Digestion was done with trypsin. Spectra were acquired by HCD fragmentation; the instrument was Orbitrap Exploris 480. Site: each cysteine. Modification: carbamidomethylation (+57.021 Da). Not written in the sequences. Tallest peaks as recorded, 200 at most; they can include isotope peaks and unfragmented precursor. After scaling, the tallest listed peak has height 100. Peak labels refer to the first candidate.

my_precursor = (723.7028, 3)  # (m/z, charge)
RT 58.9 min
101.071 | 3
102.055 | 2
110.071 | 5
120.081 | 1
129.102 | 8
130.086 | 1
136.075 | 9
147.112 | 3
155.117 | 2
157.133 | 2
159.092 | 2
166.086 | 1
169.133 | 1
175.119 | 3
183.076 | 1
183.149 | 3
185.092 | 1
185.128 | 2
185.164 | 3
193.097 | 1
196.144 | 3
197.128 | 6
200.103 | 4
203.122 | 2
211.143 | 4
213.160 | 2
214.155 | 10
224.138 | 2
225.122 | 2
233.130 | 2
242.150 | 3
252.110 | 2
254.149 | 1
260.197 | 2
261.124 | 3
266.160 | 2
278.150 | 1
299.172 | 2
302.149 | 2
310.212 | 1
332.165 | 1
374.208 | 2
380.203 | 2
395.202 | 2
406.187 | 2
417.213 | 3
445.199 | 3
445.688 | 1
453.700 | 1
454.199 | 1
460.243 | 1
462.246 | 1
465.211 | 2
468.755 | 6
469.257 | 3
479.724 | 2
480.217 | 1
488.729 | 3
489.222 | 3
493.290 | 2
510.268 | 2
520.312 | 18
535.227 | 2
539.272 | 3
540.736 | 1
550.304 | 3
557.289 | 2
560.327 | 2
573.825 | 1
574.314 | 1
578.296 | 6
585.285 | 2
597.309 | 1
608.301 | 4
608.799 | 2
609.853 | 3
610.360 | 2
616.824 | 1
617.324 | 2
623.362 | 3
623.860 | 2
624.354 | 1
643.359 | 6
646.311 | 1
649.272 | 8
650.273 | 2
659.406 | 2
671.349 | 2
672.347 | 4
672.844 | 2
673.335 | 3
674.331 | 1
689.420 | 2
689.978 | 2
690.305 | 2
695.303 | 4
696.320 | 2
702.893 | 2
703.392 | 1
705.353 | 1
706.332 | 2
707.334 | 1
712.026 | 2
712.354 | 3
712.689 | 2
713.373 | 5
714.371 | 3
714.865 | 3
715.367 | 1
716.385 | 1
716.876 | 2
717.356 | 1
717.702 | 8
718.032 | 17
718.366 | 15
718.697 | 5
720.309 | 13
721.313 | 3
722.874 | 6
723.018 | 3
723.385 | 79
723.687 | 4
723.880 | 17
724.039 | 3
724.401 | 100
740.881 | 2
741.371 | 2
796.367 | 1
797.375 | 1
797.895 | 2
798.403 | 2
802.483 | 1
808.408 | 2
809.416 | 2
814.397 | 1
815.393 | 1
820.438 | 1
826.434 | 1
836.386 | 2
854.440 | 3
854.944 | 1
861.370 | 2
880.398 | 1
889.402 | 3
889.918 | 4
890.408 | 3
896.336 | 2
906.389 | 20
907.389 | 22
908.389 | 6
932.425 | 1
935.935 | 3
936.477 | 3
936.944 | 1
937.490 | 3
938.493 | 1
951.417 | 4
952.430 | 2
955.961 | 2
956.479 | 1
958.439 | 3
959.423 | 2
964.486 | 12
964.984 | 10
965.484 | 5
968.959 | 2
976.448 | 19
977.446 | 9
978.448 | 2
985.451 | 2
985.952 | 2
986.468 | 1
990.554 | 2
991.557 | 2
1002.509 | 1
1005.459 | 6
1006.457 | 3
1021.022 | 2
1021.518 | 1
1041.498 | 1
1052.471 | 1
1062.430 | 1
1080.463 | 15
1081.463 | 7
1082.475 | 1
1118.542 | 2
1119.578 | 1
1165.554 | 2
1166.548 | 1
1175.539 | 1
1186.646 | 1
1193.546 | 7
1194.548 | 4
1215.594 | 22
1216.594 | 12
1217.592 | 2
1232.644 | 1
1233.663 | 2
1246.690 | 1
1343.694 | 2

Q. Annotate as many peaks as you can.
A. y1 +R 175.119 | y3 +CA 406.187 | y4 +E 535.227 | y5 +N 649.272 | y6 +A 720.309 | y7 +W 906.389 | y7++ 453.700 | y8 +V 1005.459 | y9 +L 1118.542 | y10 +P 1215.594 | y10++ 608.301 | y11 +K 1343.694 | y11++ 672.347 | y12++ +H 740.881 | y13++ +N 797.895 | y14++ +I 854.440 | y16++ +GY 964.486 | y17++ +L 1021.022 | b2 +QL 242.150 | b3 +G 299.172 | y16-NH3++ 955.961 | b2-H2O 224.138 | b2-NH3 225.122 | b6-H2O 671.349 | b7-H2O 808.408 | b8-NH3 937.490 | b8-H2O++ 468.755 | b10-H2O++ 573.825 | b10-NH3++ 574.314 | b11-NH3 1246.690 | b11-H2O++ 623.362 | a1 101.071 | a2 214.155 | prec-H2O+++ 717.702 | prec-NH3+++ 718.032 | internal PL-CO 183.149 | internal LV-CO 185.164 | internal PL 211.143 | internal LV 213.160 | internal NH 252.110 | internal HK 266.160 | internal PLV 310.212 | internal NHK 380.203 | internal INHK 493.290 | imm. E 102.055 | imm. H 110.071 | imm. Y 136.075 | imm. W 159.092 | y7++ M+1 454.199 | b8-H2O++ M+1 469.257 | y10++ M+1 608.799 | b11-H2O++ M+1 623.860 | y5 M+1 650.273 | y11++ M+1 672.844 | prec-NH3+++ M+1 718.366 | prec-NH3+++ M+2 718.697 | y6 M+1 721.313 | y13++ M+1 798.403 | b7-H2O M+1 809.416 | y14++ M+1 854.944 | y7 M+1 907.389 | y7 M+2 908.389 | b8-NH3 M+1 938.493 | y16++ M+1 964.984 | y16++ M+2 965.484 | y8 M+1 1006.457 | y17++ M+1 1021.518 | y10 M+1 1216.594 | y10 M+2 1217.592

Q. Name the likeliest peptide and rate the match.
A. QLGYINHKPLVWANECAR
Est. probability: 0.99

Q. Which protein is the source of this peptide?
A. Multifunctional fusion protein (lpxC, A0A412XTE0, Bacteroides intestinalis), residues 242 to 259 (other genes whose proteins hold it: 1).